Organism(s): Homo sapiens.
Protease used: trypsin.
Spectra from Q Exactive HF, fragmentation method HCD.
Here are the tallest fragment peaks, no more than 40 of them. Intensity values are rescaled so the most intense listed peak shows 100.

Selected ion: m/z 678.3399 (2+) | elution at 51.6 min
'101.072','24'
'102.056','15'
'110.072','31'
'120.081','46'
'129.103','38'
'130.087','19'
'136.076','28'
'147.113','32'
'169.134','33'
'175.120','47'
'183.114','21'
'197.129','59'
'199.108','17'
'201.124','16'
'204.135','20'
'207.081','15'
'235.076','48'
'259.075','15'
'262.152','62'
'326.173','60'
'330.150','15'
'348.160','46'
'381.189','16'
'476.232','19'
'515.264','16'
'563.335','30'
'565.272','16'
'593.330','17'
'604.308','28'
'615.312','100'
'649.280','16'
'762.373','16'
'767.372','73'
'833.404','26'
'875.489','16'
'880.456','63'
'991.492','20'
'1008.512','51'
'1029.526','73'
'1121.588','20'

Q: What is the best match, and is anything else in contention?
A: M(ox)SLQLYQVDSR - 99%

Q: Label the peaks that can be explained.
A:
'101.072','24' imm. Q
'102.056','15' n/a
'110.072','31' n/a
'120.081','46' n/a
'129.103','38' n/a
'130.087','19' n/a
'136.076','28' imm. Y
'147.113','32' n/a
'169.134','33' n/a
'175.120','47' y1
'183.114','21' n/a
'197.129','59' n/a
'199.108','17' n/a
'201.124','16' n/a
'204.135','20' n/a
'207.081','15' a2
'235.076','48' b2
'259.075','15' n/a
'262.152','62' y2
'326.173','60' n/a
'330.150','15' b3-H2O
'348.160','46' b3
'381.189','16' n/a
'476.232','19' n/a
'515.264','16' n/a
'563.335','30' n/a
'565.272','16' n/a
'593.330','17' n/a
'604.308','28' y5
'615.312','100' n/a
'649.280','16' n/a
'762.373','16' n/a
'767.372','73' y6
'833.404','26' n/a
'875.489','16' n/a
'880.456','63' y7
'991.492','20' y8-NH3
'1008.512','51' y8
'1029.526','73' n/a
'1121.588','20' n/a

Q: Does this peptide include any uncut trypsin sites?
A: No, none.

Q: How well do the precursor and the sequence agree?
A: The calculated m/z is 678.3348, so the error is +7.5 ppm.